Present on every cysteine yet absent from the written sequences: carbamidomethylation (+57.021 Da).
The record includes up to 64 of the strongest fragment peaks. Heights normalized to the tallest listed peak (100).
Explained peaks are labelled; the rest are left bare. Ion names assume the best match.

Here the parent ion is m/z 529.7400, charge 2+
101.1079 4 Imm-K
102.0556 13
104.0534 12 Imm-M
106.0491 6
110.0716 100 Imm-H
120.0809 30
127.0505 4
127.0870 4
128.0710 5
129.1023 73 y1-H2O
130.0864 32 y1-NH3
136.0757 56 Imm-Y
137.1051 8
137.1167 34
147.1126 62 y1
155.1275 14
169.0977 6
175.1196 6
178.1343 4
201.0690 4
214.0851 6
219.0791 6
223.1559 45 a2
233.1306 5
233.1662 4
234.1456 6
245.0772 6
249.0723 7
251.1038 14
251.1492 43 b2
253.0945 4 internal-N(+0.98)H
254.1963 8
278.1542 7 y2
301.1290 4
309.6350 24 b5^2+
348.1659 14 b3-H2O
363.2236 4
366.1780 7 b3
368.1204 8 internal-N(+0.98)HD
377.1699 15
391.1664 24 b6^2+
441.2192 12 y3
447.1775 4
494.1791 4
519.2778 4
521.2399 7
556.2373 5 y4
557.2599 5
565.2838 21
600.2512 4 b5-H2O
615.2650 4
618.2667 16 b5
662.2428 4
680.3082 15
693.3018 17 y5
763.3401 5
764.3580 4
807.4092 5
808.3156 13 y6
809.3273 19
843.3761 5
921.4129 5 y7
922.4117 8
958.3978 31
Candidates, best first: {"HLN(+0.98)HDYMK": "99%"}
Modified residues: deamidation on N3; Theoretical neutral mass: 1057.4651 Da; Error: +0.3 ppm; Matched intensity: 61%; Protein: Protein Niban 1 (NIBAN1, Q9BZQ8); Location: 197-204; Protein's organism: Homo sapiens

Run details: The sample originates from Homo sapiens. Experimental condition: material: prostate tissue, formalin-fixed paraffin-embedded; method: Super-SILAC spike-in standard, SAX fractionation, Q Exactive; extract: whole cell protein extract, FASP digest. The peptides result from digestion with trypsin. Frag. method: HCD.